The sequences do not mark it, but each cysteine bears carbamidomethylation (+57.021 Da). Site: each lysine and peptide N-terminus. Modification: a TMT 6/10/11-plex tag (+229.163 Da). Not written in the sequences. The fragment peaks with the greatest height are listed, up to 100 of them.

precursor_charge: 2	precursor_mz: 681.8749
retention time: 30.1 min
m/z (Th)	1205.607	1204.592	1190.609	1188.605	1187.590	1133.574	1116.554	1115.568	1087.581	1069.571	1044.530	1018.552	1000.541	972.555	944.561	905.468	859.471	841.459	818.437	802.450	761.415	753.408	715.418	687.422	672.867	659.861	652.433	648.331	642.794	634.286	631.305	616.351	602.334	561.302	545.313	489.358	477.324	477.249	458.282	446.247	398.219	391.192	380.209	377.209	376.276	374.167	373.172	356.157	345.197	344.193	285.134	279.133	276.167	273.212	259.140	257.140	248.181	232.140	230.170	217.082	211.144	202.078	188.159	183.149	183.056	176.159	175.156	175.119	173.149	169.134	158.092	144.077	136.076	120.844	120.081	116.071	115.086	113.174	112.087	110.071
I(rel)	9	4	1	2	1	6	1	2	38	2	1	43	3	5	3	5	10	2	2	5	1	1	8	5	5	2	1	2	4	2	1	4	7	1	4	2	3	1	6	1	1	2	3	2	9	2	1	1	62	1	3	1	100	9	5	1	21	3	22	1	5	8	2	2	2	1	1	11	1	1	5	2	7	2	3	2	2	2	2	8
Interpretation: N(deam)LSGISGIDTR - 0.99
Modified residues: deamidation on N1
Theoretical neutral mass: 1361.7353 Da
Share of listed intensity explained: 70%
Backbone bonds with an ion: 10 of 10
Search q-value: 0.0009
Precursor neutral mass: 1361.735 Da
Residues whose order the peaks leave open: none
Ion assignments:
| m/z | ion |
|---|---|
| 112.087 | Imm-R-NH3 |
| 158.092 | y1-NH3 |
| 175.119 | y1 |
| 217.082 | internal-DT |
| 230.170 | whole tag |
| 259.140 | y2-NH3 |
| 276.167 | y2 |
| 345.197 | b1 |
| 373.172 | internal-SGID |
| 374.167 | y3-NH3 |
| 391.192 | y3 |
| 458.282 | b2 |
| 545.313 | b3 |
| 561.302 | y5 |
| 602.334 | b4 |
| 631.305 | y6-NH3 |
| 648.331 | y6 |
| 672.867 | p-H2O^2 |
| 687.422 | a5 |
| 715.418 | b5 |
| 761.415 | y7 |
| 802.450 | b6 |
| 818.437 | y8 |
| 841.459 | b7-H2O |
| 859.471 | b7 |
| 905.468 | y9 |
| 944.561 | a8 |
| 972.555 | b8 |
| 1000.541 | y10-H2O |
| 1018.552 | y10 |
| 1069.571 | b9-H2O |
| 1087.581 | b9 |

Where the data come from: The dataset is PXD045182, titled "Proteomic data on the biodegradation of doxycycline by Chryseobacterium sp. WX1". Sample: Chryseobacterium sp. P567. Sample conditions: strain: WX1; material: cells; time: 24 h; medium: doxycycline degradation medium. Digestion protease: trypsin. Spectra were recorded on Orbitrap Exploris 480 using HCD fragmentation.